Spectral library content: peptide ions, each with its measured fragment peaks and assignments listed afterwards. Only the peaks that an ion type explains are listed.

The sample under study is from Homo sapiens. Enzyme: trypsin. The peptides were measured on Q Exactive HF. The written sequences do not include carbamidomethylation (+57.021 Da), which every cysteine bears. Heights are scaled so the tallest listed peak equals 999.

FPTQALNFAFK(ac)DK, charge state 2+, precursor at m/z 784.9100
120.0810: 999 imm. F; 126.0915: 867 imm. K(ac)-NH3; 129.1022: 286 y1-H2O+; 130.0863: 330 y1-NH3+; 147.1128: 338 y1+; 171.1124: 381 internal-PT-CO; 199.1073: 411 internal-PT; 217.1336: 980 a2+
228.1350: 161 internal-LN; 230.1126: 204 internal-TQ; 245.1296: 400 b2+; 262.1395: 523 y2+; 283.1395: 172 internal-TQA-H2O; 301.1501: 219 internal-TQA; 309.1550: 557 internal-PTQ-H2O; 327.1655: 401 internal-PTQ
346.1739: 320 b3+; 398.2018: 559 internal-PTQA; 432.2463: 901 y3+; 474.2332: 173 b4+; 579.3120: 582 y4+; 650.3495: 487 y5+; 711.3666: 254 y12++; 797.4196: 598 y6+
911.4633: 828 y7+; 1024.5470: 606 y8+; 1095.5791: 767 y9+; 1206.6185: 250 y10-NH3+; 1207.6311: 275 y10-NH3+ iso1; 1324.6891: 345 y11+; 1325.6956: 360 y11+ iso1
Certainty: 0.99